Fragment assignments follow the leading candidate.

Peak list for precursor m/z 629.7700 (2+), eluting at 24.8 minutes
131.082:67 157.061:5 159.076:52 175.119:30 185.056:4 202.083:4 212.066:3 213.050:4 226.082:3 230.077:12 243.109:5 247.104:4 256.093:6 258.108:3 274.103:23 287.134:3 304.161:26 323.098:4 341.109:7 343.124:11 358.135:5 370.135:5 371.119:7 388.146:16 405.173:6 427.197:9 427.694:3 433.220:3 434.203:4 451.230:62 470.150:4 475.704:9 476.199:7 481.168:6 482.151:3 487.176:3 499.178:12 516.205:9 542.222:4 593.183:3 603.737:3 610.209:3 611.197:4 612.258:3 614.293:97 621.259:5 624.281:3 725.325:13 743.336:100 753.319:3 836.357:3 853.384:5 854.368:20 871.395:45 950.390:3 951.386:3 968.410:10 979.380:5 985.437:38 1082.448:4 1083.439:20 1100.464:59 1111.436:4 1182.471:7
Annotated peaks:
175.119: y1
304.161: y2
451.230: y3
614.293: y4
743.336: y5
871.395: y6
985.437: y7
1100.464: y8
159.076: b2
274.103: b3
388.146: b4
516.205: b5
287.134: y2-NH3
433.220: y3-H2O
434.203: y3-NH3
725.325: y5-H2O
853.384: y6-H2O
854.368: y6-NH3
427.197: y6-H2O++
968.410: y7-NH3
1082.448: y8-H2O
1083.439: y8-NH3
542.222: y8-NH3++
256.093: b3-H2O
370.135: b4-H2O
371.119: b4-NH3
499.178: b5-NH3
131.082: a2
621.259: precursor-NH3++
202.083: internal DN-CO
230.077: internal DN
243.109: internal NQ
258.108: internal QE
358.135: internal DNQ
487.176: internal DNQE
Possible peptides:
- SADNQEYFER (0.99)
Elemental formula: C53H75N15O21; Error: -0.6 ppm; Cleavages seen: 8 of 9; Precursor neutral mass: 1257.525 Da

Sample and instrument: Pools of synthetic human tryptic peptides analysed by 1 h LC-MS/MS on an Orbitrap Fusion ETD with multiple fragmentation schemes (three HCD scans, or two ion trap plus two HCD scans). Sample details: run type: standard. Note that fragmentation was by HCD. These are synthetic peptides, not a digest.